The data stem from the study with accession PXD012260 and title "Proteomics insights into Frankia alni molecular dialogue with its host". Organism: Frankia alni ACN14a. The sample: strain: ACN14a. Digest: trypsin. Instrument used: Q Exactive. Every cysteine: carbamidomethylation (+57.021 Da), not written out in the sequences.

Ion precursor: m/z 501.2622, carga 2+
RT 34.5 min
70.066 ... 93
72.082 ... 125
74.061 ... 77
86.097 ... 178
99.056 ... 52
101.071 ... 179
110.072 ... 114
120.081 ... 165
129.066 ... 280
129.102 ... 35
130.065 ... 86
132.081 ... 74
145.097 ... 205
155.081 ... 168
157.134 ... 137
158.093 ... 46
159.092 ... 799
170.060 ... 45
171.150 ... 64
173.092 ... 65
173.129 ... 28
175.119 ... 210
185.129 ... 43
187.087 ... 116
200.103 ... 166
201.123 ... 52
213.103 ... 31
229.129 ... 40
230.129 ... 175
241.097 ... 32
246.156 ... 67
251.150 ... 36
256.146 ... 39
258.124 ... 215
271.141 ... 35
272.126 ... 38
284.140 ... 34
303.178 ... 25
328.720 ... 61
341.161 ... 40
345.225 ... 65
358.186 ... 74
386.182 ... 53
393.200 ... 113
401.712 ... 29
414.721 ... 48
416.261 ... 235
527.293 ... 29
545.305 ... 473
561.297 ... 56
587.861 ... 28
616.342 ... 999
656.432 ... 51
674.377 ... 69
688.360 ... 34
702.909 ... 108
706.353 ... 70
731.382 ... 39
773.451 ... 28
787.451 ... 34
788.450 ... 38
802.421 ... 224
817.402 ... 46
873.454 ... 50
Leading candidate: GAAWAEAVAR
Match probability: 0.99
Other contenders: n/a
PTMs: none; Molecular formula: C44H68N14O13; Theoretical neutral mass: 1000.5090 Da; Source protein: Fatty acid oxidation complex alpha-subunit (FRAAL2096, Q0RNZ0); Position in protein: 253-262; Neutral mass: 1000.510 Da
Labelled peaks: 72.082: imm. V | 101.071: a2 | 129.066: b2 | 158.093: y1-NH3 | 159.092: imm. W | 175.119: y1 | 200.103: b3 | 229.129: y2-NH3 | 230.129: internal AW-CO | 246.156: y2 | 258.124: internal AW | 272.126: internal AEA | 345.225: y3 | 358.186: a4 | 386.182: b4 | 393.200: y7-NH3 2+ | 401.712: y7 2+ | 416.261: y4 | 527.293: y5-H2O | 545.305: y5 | 616.342: y6 | 802.421: y7 | 873.454: y8